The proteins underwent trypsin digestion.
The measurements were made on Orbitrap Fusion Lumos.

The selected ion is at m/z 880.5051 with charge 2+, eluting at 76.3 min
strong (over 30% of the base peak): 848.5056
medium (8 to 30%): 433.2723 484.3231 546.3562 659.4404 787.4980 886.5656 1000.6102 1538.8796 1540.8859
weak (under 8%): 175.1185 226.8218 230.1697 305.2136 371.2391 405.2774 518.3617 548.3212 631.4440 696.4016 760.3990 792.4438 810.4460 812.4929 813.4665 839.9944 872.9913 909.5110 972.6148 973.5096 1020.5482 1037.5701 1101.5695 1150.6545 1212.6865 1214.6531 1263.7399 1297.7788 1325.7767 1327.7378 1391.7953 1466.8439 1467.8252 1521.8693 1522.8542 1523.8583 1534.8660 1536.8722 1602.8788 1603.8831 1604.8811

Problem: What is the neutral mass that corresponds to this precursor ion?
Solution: 1758.996 Da, where the mass equals 2 times (m/z − 1.00728).

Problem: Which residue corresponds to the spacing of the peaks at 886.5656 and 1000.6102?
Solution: Spacing 114.0446 -> asparagine (N), residue mass 114.0429.

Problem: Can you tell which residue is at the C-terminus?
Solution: Arginine [R].

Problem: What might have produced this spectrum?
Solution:
- (tmtpro)-QLIQVNPDILM(ox)R | firm

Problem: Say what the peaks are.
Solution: 175.12 (y1+); 305.21 (intact tag); 371.24 (y3-CH4SO+); 405.28 (a1+); 433.27 (b1+); 484.32 (y4-CH4SO+); 518.36 (a2+); 546.36 (b2+); 548.32 (y4+); 631.44 (a3+); 659.44 (b3+); 696.40 (y6-CH4SO+); 760.40 (y6+); 787.50 (b4+); 810.45 (y7-CH4SO+); 848.51 (prec-CH4SO++); 886.57 (b5+); 909.51 (y8-CH4SO+); 972.61 (a6+); 973.51 (y8+); 1000.61 (b6+); 1037.57 (y9-CH4SO+); 1101.57 (y9+); 1150.65 (y10-CH4SO+); 1212.69 (b8+); 1214.65 (y10+); 1263.74 (y11-CH4SO+); 1297.78 (a9+); 1325.78 (b9+); 1327.74 (y11+)

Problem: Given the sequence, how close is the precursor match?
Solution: Since the calculated m/z is 880.5066, the error works out to -1.7 ppm.